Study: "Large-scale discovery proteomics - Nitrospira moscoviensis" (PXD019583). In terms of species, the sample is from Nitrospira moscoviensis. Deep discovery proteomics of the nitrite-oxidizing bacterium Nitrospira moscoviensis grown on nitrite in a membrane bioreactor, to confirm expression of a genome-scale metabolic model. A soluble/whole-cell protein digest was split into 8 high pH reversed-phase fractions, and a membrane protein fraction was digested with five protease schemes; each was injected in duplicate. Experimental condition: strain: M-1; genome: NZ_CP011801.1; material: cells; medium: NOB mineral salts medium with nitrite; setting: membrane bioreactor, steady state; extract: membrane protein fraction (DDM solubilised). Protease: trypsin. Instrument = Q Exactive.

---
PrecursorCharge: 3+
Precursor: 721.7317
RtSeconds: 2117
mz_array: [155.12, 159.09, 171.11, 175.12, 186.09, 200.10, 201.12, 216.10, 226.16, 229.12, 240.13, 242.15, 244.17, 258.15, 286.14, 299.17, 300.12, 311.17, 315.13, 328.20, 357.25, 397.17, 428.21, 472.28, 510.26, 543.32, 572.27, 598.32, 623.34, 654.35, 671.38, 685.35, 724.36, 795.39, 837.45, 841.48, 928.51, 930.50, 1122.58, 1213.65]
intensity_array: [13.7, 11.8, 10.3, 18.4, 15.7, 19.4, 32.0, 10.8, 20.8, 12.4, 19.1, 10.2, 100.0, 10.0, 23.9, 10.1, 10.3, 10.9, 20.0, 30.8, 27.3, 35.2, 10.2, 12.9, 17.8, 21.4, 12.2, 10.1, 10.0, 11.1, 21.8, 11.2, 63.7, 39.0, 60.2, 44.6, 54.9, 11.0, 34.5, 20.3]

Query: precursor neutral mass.
The value is 2162.173 Da, the product of (m/z − 1.00728) and 3.

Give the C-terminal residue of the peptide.
Lysine (K)

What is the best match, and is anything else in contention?
KQAPPSDLLGDLSGLQADLPK (confident)

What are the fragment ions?
- 171.11: int. LG
- 200.10: int. QA
- 201.12: int. LS
- 226.16: y2-H2O+
- 229.12: int. DL
- 240.13: b2-NH3+
- 242.15: int. LQ
- 244.17: y2+
- 258.15: int. LSG
- 286.14: int. LGD
- 299.17: int. GLQ
- 300.12: int. PSD
- 311.17: b3-NH3+
- 315.13: int. QAD
- 328.20: b3+
- 357.25: y3+
- 397.17: int. PPSD
- 428.21: int. LQAD
- 472.28: y4+
- 510.26: int. PPSDL
- 543.32: y5+
- 598.32: y12-H2O++
- 623.34: int. PPSDLL
- 654.35: y6-NH3+
- 671.38: y6+
- 724.36: b7+
- 837.45: b8+
- 841.48: y8+
- 928.51: y9+
- 1122.58: b11+
- 1213.65: y12+

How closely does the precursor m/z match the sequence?
The calculated m/z comes out at 721.7267, for an error of +6.9 ppm.

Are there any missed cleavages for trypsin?
1 left uncut: after K1.